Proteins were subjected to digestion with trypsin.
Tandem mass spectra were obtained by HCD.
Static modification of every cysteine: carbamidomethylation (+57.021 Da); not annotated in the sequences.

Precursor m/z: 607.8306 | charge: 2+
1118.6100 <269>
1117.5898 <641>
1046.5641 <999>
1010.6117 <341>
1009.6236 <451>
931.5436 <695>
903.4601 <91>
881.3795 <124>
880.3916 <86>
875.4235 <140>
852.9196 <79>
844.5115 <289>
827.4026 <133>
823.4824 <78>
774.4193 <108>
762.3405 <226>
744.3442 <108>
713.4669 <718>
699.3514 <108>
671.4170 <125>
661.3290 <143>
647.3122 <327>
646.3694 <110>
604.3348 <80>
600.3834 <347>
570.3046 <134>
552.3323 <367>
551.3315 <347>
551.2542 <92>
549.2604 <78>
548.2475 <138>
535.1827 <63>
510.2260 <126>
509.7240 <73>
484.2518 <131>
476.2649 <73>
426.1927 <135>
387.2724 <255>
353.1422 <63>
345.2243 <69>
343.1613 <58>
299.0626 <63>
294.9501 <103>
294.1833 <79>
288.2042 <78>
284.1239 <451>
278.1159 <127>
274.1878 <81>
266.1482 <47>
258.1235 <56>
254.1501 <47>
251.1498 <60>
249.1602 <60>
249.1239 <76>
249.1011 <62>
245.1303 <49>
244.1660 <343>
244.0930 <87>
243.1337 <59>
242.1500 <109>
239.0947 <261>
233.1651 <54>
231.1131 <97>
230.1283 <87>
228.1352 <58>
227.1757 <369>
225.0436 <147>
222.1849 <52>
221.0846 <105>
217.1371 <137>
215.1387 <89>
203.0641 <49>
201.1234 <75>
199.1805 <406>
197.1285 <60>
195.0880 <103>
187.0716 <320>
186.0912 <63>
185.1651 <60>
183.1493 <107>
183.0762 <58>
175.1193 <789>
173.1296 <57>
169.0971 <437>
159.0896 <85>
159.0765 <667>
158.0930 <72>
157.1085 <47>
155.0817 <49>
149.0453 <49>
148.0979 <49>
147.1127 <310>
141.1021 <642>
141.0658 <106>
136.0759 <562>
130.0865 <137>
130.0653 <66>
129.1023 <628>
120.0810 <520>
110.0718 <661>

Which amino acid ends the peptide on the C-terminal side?
R, arginine.

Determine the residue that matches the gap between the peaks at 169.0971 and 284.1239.
Measured gap 115.0268 versus residue mass 115.0269: a match to aspartate (D).

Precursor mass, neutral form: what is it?
By the relation M = (m/z − 1.00728) × 2, M is 1213.647 Da.

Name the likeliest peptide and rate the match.
  PADSMLNVLVR, 0.99

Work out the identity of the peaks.
y1 = 175.1193, y2 = 274.1878, y3 = 387.2724, y5 = 600.3834, y6 = 713.4669, y7 = 844.5115, y8 = 931.5436, y9 = 1046.5641, b2 = 169.0971, b3 = 284.1239, y1-H2O = 157.1085, y1-NH3 = 158.0930, b4-H2O = 353.1422, a2 = 141.1021

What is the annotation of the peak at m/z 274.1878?
The signal at m/z 274.1878 is annotated y2: the last 2 residues (VR), charge 1+.